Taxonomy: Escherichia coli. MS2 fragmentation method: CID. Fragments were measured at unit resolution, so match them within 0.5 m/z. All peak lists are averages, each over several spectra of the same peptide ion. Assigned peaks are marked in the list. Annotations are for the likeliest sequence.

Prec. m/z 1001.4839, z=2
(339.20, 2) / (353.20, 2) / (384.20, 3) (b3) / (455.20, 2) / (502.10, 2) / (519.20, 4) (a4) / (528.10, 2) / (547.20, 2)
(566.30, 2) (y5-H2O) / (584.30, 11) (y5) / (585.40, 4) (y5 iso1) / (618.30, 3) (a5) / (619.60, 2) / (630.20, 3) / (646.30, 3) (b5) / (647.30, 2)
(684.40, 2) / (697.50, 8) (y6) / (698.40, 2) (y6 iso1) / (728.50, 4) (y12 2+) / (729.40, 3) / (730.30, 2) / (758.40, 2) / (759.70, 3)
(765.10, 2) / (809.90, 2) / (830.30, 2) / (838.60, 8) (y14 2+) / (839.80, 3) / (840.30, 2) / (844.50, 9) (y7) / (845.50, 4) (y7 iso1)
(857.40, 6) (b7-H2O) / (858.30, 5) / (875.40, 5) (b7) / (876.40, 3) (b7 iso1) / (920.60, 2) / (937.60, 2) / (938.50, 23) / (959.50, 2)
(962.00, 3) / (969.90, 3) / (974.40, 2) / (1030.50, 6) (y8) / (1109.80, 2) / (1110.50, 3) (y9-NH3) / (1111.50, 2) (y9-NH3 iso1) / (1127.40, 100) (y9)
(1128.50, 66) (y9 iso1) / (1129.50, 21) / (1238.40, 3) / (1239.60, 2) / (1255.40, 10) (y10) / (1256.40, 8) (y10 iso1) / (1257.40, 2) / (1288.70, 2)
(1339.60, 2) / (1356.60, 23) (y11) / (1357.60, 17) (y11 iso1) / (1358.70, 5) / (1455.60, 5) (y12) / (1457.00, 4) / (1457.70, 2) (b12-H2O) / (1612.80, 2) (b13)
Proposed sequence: YYGYVTQPWFIGHSQR
Certainty: confident
Intensity explained: 72%; Organism: Escherichia coli